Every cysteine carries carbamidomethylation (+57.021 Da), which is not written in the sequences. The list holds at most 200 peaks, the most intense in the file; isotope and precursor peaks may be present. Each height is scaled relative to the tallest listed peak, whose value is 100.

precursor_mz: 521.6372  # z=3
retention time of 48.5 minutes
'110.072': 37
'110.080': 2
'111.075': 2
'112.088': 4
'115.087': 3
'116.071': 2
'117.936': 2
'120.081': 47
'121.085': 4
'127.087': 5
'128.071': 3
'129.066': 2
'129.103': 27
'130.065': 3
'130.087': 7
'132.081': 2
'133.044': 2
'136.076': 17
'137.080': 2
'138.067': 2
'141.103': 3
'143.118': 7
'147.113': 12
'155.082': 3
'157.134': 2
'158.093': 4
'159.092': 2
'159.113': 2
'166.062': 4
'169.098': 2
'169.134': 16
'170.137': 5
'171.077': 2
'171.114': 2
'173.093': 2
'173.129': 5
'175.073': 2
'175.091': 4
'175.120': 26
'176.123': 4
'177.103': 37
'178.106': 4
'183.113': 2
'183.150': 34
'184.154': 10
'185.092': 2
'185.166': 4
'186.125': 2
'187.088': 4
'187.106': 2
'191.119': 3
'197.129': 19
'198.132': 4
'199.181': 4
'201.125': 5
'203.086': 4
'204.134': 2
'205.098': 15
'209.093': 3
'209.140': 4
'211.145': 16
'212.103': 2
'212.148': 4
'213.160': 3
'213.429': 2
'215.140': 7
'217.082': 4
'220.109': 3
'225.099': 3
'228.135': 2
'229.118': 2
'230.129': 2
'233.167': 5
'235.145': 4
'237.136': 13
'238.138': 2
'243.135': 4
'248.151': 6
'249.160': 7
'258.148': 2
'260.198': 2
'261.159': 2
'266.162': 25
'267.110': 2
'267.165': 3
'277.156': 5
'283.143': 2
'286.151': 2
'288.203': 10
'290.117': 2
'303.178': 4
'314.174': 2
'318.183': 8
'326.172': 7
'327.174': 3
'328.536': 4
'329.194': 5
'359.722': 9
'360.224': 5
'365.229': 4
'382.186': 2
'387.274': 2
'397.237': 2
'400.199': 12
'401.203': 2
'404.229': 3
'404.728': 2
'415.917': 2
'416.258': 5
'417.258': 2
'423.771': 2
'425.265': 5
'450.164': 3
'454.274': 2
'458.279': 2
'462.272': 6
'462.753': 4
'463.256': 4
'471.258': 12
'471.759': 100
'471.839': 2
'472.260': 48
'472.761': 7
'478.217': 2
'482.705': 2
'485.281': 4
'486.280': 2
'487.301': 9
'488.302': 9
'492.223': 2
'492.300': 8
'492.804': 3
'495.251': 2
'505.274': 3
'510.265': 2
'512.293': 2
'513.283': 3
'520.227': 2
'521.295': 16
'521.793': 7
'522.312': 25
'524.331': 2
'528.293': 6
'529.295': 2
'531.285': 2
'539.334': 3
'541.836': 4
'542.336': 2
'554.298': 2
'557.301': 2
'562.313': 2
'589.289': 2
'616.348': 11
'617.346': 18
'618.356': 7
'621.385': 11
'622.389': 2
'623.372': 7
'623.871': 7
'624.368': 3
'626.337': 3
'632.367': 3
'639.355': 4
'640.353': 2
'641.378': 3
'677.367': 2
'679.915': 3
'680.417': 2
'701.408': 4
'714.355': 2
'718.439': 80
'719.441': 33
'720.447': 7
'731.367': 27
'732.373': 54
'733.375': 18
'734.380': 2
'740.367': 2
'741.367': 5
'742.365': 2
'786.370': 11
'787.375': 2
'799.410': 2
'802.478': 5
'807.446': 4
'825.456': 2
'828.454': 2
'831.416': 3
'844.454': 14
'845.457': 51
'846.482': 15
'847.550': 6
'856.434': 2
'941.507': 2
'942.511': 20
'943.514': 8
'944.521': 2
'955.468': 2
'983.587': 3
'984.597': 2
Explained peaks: 175.12 y_1 +R, 288.20 y_2 +I, 425.27 y_3 +H, 524.33 y_4 +V, 621.39 y_5 +P, 718.44 y_6 +P, 359.72 y_6++, 423.77 y_7++ +K, 983.59 y_8 +H, 492.30 y_8++, 541.84 y_9++ +V, 623.37 y_10++ +Y, 415.92 y_10+++, 679.92 y_11++ +I, 205.10 b_2 +GF, 318.18 b_3 +I, 845.46 b_7, 942.51 b_8 +P, 471.76 b_8++, 158.09 y_1-NH3, 701.41 y_6-NH3, 187.09 b_2-H2O, 562.31 b_5-H2O, 828.45 b_7-NH3, 462.75 b_8-H2O++, 463.26 b_8-NH3++, 177.10 a_2, 209.14 int(VH-CO), 233.17 int(FI-CO), 237.14 int(VH), 249.16 int(IY-CO), 261.16 int(FI), 266.16 int(HK), 277.16 int(IY), 365.23 int(VHK), 400.20 int(YVH), 513.28 int(IYVH), 528.29 int(YVHK), 110.07 H immonium, 112.09 R-NH3 immonium, 120.08 F immonium, 136.08 Y immonium, 111.08 H immonium isotope, 121.09 F immonium isotope, 137.08 Y immonium isotope, 176.12 y_1 isotope, 178.11 a_2 isotope, 238.14 int(VH) isotope, 267.17 int(HK) isotope, 360.22 y_6++ isotope, 401.20 int(YVH) isotope, 472.26 b_8++ isotope, 472.76 b_8++ 2nd isotope, 492.80 y_8++ isotope, 529.30 int(YVHK) isotope, 542.34 y_9++ isotope, 622.39 y_5 isotope, 623.87 y_10++ isotope, 624.37 y_10++ 2nd isotope, 680.42 y_11++ isotope, 719.44 y_6 isotope, 720.45 y_6 2nd isotope, 943.51 b_8 isotope, 944.52 b_8 2nd isotope, 984.60 y_8 isotope
Plausible peptides:
1. GFIYVHKPPVHIR (99%)
Calculated monoisotopic mass: 1561.8882 Da
Organism: Homo sapiens
Precursor neutral mass: 1561.890 Da
Likely interfering peptide: VPLDEALQR (2+), giving 197.13 b_2, 303.18 y_2, 487.30 y_4, 616.35 y_5, 731.37 y_6, 844.45 y_7, 941.51 y_8

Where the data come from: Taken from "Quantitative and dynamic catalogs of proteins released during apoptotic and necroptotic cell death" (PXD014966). Taxon: Homo sapiens. The study maps proteins released by human myeloid cells undergoing TNF-induced apoptosis or necroptosis using label-free proteomics in time-course experiments. These runs are total proteomes of cells treated with vehicle, a caspase inhibitor, or TNF plus a SMAC mimetic for 1 to 7 hours. Recorded for this sample: time: 3 h; method: label-free. Proteins were digested with trypsin. Note that fragmentation was by HCD.